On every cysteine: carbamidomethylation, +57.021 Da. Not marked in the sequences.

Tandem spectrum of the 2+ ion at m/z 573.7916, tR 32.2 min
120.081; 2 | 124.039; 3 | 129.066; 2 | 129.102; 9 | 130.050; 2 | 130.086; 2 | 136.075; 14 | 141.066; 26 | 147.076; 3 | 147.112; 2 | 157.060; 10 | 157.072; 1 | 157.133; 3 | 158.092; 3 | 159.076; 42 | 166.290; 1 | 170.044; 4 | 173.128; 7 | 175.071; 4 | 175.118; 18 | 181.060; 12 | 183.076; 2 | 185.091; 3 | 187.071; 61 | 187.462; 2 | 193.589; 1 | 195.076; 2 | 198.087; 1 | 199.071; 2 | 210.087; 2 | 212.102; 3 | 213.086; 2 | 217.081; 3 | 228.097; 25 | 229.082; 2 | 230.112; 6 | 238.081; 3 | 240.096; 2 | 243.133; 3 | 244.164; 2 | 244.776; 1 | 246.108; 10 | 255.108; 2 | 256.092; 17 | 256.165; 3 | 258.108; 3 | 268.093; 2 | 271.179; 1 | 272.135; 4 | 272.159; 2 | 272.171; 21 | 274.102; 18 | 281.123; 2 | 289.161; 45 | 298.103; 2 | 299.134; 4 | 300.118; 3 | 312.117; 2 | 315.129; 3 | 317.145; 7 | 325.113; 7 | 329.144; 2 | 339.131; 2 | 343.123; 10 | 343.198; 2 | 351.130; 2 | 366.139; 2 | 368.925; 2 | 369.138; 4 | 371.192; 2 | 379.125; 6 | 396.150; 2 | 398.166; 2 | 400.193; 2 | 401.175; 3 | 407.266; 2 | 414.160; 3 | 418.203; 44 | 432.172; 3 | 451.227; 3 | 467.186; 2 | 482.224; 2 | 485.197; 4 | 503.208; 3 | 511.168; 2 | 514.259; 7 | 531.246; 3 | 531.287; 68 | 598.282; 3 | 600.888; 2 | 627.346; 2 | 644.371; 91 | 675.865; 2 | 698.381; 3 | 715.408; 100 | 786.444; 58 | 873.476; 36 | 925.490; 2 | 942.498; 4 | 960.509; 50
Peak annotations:
175.118,y1
289.161,y2
418.203,y3
531.287,y4
644.371,y5
715.408,y6
786.444,y7
873.476,y8
960.509,y9
187.071,b2
274.102,b3
432.172,b5
503.208,b6
158.092,y1-NH3
272.135,y2-NH3
400.193,y3-H2O
401.175,y3-NH3
514.259,y4-NH3
627.346,y5-NH3
698.381,y6-NH3
942.498,y9-H2O
256.092,b3-H2O
343.123,b4-H2O
414.160,b5-H2O
485.197,b6-H2O
598.282,b7-H2O
159.076,a2
246.108,a3
147.076,int SS-CO
157.060,int SS-H2O
175.071,int SS
199.071,int ES-H2O
212.102,int SAA-H2O
217.081,int ES
230.112,int SAA
243.133,int LE
256.165,int AAL
317.145,int SSAA
343.198,int SAAL
ID: GESSAALLENR
P(correct): 99%
Alternatives: -
Mods: none
Theoretical neutral mass: 1145.5677 Da
Bonds covered: 9 of 10
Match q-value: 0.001
Protein match: Dolichyl-diphosphooligosaccharide--protein glycosyltransferase subunit WBP1 (WBP1, P33767)
Residues: 175-185
Observed mass: 1145.569 Da
Termini: one end was not made by the enzyme
Stretches of unproven order: G1-E2

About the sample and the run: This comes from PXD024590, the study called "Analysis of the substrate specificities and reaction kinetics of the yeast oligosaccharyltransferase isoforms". Organism(s): Saccharomyces cerevisiae. Experimental condition: strain: BY4742 derivative; material: purified oligosaccharyltransferase complex; genotype: OST3 complex only (ost6 deletion, OST3 overexpression, OST4-1D4 tag); extract: tryptic peptides, EndoH deglycosylated. Protein digestion was performed with trypsin. Spectra were recorded on Q Exactive using HCD fragmentation.